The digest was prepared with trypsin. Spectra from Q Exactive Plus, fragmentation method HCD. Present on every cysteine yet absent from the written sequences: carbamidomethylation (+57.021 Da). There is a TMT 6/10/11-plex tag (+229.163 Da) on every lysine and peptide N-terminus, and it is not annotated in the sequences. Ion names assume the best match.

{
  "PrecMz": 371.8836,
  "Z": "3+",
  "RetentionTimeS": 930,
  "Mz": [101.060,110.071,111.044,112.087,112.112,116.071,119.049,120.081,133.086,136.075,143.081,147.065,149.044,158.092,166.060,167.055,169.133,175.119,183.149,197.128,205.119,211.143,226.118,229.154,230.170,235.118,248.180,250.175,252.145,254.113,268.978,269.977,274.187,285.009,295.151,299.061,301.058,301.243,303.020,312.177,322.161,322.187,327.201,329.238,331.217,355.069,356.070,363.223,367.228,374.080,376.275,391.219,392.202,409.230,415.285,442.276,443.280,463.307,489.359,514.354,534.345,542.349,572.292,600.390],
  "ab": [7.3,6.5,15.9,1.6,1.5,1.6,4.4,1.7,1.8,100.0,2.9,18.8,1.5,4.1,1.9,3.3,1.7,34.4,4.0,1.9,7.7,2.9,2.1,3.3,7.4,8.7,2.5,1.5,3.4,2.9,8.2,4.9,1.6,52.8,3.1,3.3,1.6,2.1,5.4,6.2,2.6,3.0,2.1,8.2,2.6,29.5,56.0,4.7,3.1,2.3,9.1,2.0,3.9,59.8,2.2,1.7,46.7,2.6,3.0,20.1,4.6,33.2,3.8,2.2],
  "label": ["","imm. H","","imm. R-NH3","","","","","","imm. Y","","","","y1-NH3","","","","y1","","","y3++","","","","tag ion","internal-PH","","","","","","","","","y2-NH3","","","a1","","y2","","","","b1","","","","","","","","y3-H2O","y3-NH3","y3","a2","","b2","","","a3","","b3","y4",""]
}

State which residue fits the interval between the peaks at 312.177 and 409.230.
A difference of 97.053 is observed; it matches proline (P), residue mass 97.053.

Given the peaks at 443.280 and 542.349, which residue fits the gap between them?
Gap: 99.069 | Match: valine (V) | Residue mass: 99.068

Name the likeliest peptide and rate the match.
VNVYPHR, 99%

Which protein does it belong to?
Aspartate-semialdehyde dehydrogenase (asd, A0A6P1ZPW2), residues 186 to 192.

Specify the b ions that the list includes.
b1, b2 and b3.

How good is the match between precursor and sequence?
Theory gives m/z 371.8837; the error is then -0.4 ppm.